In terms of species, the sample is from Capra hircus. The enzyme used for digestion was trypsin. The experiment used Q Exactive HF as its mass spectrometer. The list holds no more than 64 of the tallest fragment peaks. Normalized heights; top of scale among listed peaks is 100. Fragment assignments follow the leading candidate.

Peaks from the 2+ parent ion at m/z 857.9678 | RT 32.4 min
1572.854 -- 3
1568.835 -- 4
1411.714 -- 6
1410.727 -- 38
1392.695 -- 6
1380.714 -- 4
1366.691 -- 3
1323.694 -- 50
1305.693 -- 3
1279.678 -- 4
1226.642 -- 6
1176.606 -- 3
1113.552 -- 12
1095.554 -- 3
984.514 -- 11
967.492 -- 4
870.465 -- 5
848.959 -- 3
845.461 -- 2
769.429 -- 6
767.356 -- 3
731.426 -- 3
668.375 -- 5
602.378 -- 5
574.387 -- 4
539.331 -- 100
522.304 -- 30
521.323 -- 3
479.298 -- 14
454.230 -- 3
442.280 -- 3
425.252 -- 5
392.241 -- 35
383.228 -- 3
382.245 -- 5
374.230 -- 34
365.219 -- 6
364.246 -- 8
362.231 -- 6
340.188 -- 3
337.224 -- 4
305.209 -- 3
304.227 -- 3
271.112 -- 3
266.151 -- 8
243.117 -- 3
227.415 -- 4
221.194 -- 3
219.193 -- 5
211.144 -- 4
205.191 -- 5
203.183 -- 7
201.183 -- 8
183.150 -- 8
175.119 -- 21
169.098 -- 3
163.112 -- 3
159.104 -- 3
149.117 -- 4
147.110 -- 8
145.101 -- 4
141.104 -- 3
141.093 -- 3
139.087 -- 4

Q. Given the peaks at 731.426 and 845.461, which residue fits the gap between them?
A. Taking the difference yields 114.035, in agreement with asparagine (N), residue mass 114.043.

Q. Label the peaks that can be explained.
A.
mz,ion
175.119,y(1)
442.280,y(4)
539.331,y(5)
668.375,y(6)
769.429,y(7)
870.465,y(8)
984.514,y(9)
1113.552,y(10)
1226.642,y(11)
1323.694,y(12)
392.241,b(1)
602.378,b(3)
731.426,b(4)
845.461,b(5)
1176.606,b(8)
425.252,y(4)-NH3
522.304,y(5)-NH3
967.492,y(9)-NH3
1095.554,y(10)-H2O
1305.693,y(12)-H2O
364.246,a(1)
574.387,a(3)
848.959,p-H2O^2+
141.104,int. PA-CO
169.098,int. PA
183.150,int. PI-CO
211.144,int. PI
266.151,int. PPA
340.188,int. PIE
365.219,int. PPAV
454.230,int. PIEN

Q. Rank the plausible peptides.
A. {"(+304.21)-SPIENTTEPPAVR": "99%"}